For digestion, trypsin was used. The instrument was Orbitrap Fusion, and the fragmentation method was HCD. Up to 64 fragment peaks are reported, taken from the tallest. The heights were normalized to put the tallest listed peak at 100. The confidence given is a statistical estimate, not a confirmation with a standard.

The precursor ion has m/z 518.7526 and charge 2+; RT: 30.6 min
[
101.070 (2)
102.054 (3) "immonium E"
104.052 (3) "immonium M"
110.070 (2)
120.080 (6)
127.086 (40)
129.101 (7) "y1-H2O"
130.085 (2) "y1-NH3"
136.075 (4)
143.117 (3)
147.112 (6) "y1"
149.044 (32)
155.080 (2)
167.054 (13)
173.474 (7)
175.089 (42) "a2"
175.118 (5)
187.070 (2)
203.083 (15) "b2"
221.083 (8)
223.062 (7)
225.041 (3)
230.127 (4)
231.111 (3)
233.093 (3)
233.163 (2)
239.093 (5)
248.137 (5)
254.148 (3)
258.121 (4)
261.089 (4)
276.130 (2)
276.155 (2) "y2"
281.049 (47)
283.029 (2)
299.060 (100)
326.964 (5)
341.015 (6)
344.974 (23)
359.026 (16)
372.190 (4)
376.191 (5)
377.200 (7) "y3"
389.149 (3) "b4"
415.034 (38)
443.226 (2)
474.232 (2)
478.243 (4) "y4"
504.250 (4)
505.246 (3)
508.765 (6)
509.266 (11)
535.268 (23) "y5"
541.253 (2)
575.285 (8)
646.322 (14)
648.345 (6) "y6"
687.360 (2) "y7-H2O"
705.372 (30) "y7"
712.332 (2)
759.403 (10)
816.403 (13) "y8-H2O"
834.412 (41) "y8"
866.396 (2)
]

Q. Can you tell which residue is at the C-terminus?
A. Lysine, written K.

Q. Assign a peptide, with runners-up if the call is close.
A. {"AMEGIGTTEK": 0.99}

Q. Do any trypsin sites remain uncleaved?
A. Count: 0.